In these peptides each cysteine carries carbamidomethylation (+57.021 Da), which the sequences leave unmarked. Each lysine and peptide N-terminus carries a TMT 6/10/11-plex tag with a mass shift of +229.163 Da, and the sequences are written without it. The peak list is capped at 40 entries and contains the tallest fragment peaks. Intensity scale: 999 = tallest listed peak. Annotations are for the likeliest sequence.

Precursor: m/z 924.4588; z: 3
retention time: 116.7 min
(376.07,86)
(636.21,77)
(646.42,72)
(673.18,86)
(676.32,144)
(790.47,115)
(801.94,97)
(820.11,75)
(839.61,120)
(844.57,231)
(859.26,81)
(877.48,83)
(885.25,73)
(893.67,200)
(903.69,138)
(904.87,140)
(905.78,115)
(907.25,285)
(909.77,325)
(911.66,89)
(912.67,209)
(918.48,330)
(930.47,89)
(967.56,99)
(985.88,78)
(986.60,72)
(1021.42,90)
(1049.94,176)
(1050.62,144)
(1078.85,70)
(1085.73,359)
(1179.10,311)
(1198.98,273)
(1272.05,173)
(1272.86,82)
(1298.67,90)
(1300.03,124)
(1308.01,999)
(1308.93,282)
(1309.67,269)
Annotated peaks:
y1: 376.07
y3: 636.21
y12(2+): 790.47
y15(2+): 985.88
y16(2+): 1021.42
y17(2+): 1049.94
y18(2+): 1085.73
b4: 673.18
b7: 930.47
b10(2+): 646.42
b14(2+): 844.57
b20(2+): 1198.98
b16(2+) or y6-H2O: 967.56
prec-H2O(3+): 918.48
Candidates, best first:
  WGEAGAEYVVESTGVFTTMEK, carrying a sodium ion in place of a proton (+21.982 Da) at an undetermined site, 0.40
  anything else, 0.60
Measured neutral mass: 2770.355 Da

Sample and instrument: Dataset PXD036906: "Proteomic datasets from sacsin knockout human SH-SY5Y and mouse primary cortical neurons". Biological source: Mus musculus. Digestion was done with trypsin. Fragmentation = CID. The fragment scans are low resolution (about ±0.5 m/z).